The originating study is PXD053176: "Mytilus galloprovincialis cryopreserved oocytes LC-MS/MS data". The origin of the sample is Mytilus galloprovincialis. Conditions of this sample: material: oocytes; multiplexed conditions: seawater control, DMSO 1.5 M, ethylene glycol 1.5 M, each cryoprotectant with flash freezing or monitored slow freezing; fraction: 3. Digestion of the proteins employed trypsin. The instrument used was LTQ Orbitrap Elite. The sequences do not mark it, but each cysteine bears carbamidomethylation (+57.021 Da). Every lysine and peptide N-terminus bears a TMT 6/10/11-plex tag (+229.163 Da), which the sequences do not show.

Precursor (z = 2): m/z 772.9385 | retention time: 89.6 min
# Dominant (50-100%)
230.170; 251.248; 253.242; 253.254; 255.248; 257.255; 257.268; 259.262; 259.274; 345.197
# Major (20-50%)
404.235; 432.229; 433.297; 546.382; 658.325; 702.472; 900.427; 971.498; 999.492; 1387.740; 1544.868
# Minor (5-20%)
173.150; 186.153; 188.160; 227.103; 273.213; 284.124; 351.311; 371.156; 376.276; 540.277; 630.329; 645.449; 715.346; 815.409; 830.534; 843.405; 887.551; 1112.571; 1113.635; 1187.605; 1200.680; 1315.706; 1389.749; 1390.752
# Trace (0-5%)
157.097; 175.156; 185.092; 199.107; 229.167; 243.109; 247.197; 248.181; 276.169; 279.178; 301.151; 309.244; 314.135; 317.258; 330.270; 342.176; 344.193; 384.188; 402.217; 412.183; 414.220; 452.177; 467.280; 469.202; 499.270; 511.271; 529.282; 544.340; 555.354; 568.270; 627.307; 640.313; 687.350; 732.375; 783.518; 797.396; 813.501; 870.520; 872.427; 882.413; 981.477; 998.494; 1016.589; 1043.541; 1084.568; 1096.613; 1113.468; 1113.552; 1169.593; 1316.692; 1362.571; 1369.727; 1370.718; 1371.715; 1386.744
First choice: unassigned